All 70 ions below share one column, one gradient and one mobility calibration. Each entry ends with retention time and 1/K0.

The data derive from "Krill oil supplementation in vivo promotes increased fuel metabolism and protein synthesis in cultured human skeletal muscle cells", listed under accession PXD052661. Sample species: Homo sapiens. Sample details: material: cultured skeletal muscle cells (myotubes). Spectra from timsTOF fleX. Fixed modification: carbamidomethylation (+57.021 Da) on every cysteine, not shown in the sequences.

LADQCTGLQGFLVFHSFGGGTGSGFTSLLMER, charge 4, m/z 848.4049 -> 1/K0 0.980, RT 57.0 min
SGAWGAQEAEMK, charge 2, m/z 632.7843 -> 1/K0 0.857, RT 15.5 min
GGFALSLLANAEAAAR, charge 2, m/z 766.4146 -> 1/K0 1.012, RT 46.3 min
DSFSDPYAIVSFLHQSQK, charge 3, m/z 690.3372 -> 1/K0 0.894, RT 46.9 min
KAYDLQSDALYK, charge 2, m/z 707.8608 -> 1/K0 0.908, RT 17.6 min
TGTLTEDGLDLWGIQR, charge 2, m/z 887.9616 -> 1/K0 1.018, RT 42.6 min
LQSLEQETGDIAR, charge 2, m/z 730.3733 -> 1/K0 0.919, RT 21.5 min
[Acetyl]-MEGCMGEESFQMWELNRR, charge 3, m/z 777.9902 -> 1/K0 0.887, RT 43.1 min
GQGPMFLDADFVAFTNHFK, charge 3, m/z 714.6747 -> 1/K0 0.873, RT 51.5 min
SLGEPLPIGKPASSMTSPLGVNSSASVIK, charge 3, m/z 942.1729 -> 1/K0 0.960, RT 38.1 min
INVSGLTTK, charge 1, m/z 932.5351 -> 1/K0 1.273, RT 17.5 min
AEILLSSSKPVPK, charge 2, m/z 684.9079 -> 1/K0 0.921, RT 17.5 min
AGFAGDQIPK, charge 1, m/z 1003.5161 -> 1/K0 1.274, RT 17.0 min
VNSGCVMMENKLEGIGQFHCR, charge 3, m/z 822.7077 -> 1/K0 0.967, RT 27.0 min
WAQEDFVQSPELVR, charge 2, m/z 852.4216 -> 1/K0 0.980, RT 32.9 min
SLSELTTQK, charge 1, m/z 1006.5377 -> 1/K0 1.274, RT 13.5 min
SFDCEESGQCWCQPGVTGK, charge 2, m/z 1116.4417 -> 1/K0 1.028, RT 22.9 min
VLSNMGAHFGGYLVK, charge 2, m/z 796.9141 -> 1/K0 1.032, RT 27.8 min
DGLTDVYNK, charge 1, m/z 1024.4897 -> 1/K0 1.269, RT 18.0 min
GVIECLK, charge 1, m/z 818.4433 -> 1/K0 1.201, RT 16.4 min
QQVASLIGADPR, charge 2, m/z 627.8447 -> 1/K0 0.875, RT 22.2 min
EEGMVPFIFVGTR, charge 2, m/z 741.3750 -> 1/K0 0.899, RT 48.0 min
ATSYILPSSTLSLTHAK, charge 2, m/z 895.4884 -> 1/K0 1.096, RT 29.8 min
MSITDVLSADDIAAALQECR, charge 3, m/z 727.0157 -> 1/K0 0.883, RT 48.6 min
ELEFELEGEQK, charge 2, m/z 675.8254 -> 1/K0 0.888, RT 27.5 min
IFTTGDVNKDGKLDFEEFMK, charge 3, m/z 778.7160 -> 1/K0 0.924, RT 36.2 min
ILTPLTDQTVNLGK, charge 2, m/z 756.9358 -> 1/K0 0.943, RT 32.8 min
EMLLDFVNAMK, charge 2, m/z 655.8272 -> 1/K0 0.862, RT 49.3 min
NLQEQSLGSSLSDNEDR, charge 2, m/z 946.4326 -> 1/K0 1.029, RT 20.5 min
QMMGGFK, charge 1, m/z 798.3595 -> 1/K0 1.170, RT 13.8 min
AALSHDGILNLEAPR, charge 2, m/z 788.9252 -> 1/K0 0.983, RT 26.9 min
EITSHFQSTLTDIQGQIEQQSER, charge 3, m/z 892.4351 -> 1/K0 0.885, RT 36.6 min
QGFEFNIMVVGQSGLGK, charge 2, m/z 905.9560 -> 1/K0 1.000, RT 47.4 min
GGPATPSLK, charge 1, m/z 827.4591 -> 1/K0 1.209, RT 11.3 min
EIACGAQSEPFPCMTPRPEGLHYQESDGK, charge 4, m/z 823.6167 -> 1/K0 0.933, RT 27.7 min
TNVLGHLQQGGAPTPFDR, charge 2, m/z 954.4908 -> 1/K0 1.057, RT 27.0 min
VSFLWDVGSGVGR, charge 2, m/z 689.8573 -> 1/K0 0.890, RT 40.9 min
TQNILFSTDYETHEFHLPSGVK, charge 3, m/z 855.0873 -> 1/K0 0.951, RT 36.1 min
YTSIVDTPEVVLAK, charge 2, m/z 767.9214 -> 1/K0 0.981, RT 34.8 min
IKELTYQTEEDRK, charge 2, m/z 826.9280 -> 1/K0 0.958, RT 9.5 min
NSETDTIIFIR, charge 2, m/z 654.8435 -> 1/K0 0.875, RT 32.3 min
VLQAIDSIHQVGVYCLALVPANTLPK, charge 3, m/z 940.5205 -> 1/K0 0.973, RT 48.9 min
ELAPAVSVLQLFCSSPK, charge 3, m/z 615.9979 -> 1/K0 0.859, RT 55.7 min
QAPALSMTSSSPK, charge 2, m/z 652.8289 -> 1/K0 0.892, RT 16.2 min
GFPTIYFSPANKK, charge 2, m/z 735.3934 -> 1/K0 0.975, RT 28.5 min
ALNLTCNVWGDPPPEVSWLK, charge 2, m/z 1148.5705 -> 1/K0 1.150, RT 51.5 min
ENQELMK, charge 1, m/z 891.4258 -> 1/K0 1.241, RT 8.6 min
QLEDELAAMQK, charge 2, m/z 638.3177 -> 1/K0 0.861, RT 25.1 min
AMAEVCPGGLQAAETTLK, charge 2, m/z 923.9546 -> 1/K0 1.033, RT 29.8 min
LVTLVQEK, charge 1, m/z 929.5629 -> 1/K0 1.271, RT 18.1 min
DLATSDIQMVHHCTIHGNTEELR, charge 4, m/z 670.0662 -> 1/K0 0.876, RT 22.0 min
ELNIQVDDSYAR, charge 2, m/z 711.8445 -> 1/K0 0.904, RT 24.9 min
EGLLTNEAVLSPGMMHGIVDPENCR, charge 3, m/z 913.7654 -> 1/K0 0.897, RT 42.9 min
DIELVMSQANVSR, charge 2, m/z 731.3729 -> 1/K0 0.932, RT 30.8 min
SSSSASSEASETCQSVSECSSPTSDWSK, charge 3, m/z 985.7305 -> 1/K0 0.913, RT 19.7 min
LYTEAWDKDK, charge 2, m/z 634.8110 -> 1/K0 0.879, RT 14.4 min
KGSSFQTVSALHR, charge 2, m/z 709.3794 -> 1/K0 0.901, RT 11.6 min
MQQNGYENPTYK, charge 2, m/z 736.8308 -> 1/K0 0.902, RT 11.3 min
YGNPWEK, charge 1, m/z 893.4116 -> 1/K0 1.223, RT 13.8 min
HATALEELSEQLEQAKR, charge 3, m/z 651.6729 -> 1/K0 0.880, RT 29.9 min
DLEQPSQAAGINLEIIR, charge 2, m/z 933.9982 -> 1/K0 1.021, RT 41.1 min
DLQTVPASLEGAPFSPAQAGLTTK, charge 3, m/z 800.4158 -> 1/K0 0.874, RT 43.4 min
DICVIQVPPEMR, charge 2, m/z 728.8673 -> 1/K0 0.901, RT 37.2 min
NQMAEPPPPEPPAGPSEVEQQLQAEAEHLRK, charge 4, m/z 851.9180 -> 1/K0 0.923, RT 37.1 min
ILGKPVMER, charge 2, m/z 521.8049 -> 1/K0 0.863, RT 12.3 min
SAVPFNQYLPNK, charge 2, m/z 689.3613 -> 1/K0 0.889, RT 29.4 min
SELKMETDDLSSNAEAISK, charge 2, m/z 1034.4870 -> 1/K0 1.075, RT 23.8 min
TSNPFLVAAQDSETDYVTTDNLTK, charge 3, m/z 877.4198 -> 1/K0 0.910, RT 41.0 min
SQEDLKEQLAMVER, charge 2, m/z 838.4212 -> 1/K0 0.969, RT 24.5 min
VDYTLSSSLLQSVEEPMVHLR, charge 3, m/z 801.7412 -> 1/K0 0.925, RT 50.4 min